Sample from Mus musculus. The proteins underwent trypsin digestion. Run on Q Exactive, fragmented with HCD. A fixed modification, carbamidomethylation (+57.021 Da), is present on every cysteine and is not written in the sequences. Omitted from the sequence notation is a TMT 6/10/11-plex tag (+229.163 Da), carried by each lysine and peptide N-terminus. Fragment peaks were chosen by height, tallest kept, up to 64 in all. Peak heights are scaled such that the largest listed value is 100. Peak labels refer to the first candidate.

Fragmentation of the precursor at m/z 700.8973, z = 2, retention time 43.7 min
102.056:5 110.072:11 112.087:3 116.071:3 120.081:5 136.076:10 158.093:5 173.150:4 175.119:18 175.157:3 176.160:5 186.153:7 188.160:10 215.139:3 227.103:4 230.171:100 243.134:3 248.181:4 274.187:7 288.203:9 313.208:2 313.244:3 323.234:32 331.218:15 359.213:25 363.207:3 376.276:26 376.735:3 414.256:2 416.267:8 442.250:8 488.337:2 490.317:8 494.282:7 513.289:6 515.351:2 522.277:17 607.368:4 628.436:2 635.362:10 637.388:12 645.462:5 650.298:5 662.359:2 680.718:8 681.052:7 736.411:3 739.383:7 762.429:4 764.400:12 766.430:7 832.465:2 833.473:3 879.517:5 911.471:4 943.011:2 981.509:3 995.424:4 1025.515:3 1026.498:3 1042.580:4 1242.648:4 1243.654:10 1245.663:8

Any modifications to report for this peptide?
No, none to report.

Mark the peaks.
376.28 -> y1 +K | 490.32 -> y2 +N | 637.39 -> y3 +F | 766.43 -> y4 +E | 879.52 -> y5 +L | 1042.58 -> y6 +Y | 359.21 -> b1 +E | 522.28 -> b2 +Y | 635.36 -> b3 +L | 764.40 -> b4 +E | 911.47 -> b5 +F | 1025.52 -> b6 +N | 331.22 -> a1 | 494.28 -> a2 | 607.37 -> a3 | 736.41 -> a4 | 102.06 -> immonium E | 120.08 -> immonium F | 136.08 -> immonium Y | 230.17 -> whole tag

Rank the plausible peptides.
#1 EYLEFNK: 0.99

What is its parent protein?
Centrosomal protein 20 (Cep20, Q9CZS3), residues 59 to 65.

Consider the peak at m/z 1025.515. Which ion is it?
The peak at m/z 1025.515 comes from b6, that is, the first 6 residues (EYLEFN), charge 1+.

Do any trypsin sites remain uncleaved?
It has none.